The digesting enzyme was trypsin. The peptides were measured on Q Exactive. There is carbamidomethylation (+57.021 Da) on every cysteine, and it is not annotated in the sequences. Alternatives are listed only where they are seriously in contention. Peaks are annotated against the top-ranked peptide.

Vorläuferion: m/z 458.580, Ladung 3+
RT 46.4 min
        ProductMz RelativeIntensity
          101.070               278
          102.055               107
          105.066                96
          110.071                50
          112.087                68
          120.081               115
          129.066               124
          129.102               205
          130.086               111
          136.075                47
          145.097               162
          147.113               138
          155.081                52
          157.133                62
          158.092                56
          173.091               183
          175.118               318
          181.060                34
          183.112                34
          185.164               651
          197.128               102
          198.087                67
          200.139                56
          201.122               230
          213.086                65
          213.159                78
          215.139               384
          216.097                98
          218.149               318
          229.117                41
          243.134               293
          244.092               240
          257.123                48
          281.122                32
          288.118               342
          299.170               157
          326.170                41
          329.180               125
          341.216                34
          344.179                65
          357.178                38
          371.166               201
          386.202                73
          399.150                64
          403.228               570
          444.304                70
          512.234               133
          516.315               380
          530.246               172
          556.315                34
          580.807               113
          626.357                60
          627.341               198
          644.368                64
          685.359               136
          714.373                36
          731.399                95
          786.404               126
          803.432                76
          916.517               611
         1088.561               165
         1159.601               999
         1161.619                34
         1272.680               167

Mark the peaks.
y(1) +K at 147.113, y(2) +A at 218.149, y(4) +GQ at 403.228, y(5) +L at 516.315, y(6) +Q at 644.368, y(7) +S at 731.399, b(2) +LE at 243.134, b(3) +T at 344.179, b(5) +AD at 530.246, y(1)-H2O at 129.102, y(1)-NH3 at 130.086, y(2)-H2O at 200.139, y(2)-NH3 at 201.122, y(3)-NH3 at 329.180, y(4)-NH3 at 386.202, y(6)-NH3 at 627.341, y(7)-NH3 at 714.373, b(3)-H2O at 326.170, b(5)-H2O at 512.234, a(2) at 215.139, GQA internal at 257.123, TAD internal at 288.118, QLG internal at 299.170, imm Q at 101.070, imm E at 102.055

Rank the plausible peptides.
1. LETADISQLGQAK: confident
Probable co-eluting peptide: VIAGDLTEELRR/3 at m/z 457.92, with y(1) at 175.118, b(2) at 213.159, b(4) at 341.216, y(3) at 444.304, y(6) at 803.432, y(7) at 916.517, y(9) at 1088.561, y(10) at 1159.601, y(11) at 1272.680